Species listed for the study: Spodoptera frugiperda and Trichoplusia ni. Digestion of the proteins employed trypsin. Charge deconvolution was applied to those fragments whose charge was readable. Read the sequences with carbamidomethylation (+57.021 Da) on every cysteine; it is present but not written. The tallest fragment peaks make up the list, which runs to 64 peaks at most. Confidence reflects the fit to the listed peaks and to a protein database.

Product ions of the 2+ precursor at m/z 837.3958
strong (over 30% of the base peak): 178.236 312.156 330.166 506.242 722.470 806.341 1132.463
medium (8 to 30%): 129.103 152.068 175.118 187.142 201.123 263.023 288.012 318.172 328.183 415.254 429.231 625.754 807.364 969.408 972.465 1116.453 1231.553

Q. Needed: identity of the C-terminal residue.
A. K, that is, lysine.

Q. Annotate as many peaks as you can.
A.
318.172	y3+ +NGK
506.242	y5+ +GM
806.341	y8+ +GNE
969.408	y9+ +Y
1132.463	y10+ +Y
1231.553	y11+ +V
330.166	b3+ +LTD
129.103	y1-H2O+
312.156	b3-H2O+
187.142	a2+
429.231	internal-TDIV

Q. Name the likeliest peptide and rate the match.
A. LTDIVYYGNEGMNGK, very high

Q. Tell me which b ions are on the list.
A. b3.

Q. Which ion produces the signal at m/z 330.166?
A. The m/z 330.166 peak is b3+, meaning the first 3 residues (LTD), charge 1+.